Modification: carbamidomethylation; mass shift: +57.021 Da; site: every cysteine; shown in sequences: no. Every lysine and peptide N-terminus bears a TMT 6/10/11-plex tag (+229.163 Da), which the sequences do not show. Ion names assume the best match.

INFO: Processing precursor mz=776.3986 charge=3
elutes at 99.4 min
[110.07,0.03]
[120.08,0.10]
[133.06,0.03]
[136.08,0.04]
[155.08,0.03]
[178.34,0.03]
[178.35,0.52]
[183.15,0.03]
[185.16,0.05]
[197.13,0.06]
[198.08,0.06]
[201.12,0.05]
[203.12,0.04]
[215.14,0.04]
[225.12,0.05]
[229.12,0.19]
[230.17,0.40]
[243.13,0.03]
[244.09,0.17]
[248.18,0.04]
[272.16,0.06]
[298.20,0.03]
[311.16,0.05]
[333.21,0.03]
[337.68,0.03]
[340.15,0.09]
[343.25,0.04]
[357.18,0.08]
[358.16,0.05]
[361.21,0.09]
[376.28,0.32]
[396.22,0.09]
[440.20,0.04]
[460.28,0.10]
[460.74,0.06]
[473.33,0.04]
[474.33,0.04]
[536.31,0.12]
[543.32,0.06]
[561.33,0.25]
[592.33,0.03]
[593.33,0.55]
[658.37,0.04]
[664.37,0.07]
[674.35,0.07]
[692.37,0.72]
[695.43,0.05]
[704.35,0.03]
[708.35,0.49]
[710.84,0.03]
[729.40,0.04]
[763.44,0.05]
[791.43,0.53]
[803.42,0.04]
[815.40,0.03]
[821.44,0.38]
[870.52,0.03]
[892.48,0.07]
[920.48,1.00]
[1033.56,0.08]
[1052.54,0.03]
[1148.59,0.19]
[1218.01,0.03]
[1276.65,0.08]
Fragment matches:
* 920.48 = b6
* 692.37 = b4
* 593.33 = y3
* 791.43 = b5
* 708.35 = y4
* 230.17 = whole tag
* 821.44 = y5
* 376.28 = y1
* 561.33 = b3
* 229.12 = VE internal
* 1148.59 = b8
* 244.09 = DQ internal
* 536.31 = y2
* 460.28 = b2
* 340.15 = EID-18 internal
* 361.21 = b1
* 1033.56 = b7
* 357.18 = IDQ internal
* 1276.65 = b9
* 664.37 = a4
* 892.48 = a6
* 674.35 = b4-18
* 543.32 = b3-18
* 225.12 = EI-18 internal
* 763.44 = a5
* 201.12 = VT internal
* 358.16 = EID internal
* 215.14 = EI-28 internal
* 803.42 = y5-18
* 243.13 = EI internal
* 333.21 = a1
Candidate peptides:
* MVTMVEIDQMVIDGCK - 0.99
Modified residues: only the fixed ones; Molecular formula: C93[13C]8H173N21[15N]2O30S4; Error: -3.0 ppm; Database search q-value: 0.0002; Precursor neutral mass: 2326.174 Da

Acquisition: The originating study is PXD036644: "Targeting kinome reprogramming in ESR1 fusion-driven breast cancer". Species in the dataset: Homo sapiens and Mus musculus. The sample: material: patient-derived xenograft tumor; clinical group: ER-positive breast cancer; fraction: 05. Protease used: trypsin. Peptides were fragmented with HCD and the spectra were recorded on LTQ Orbitrap.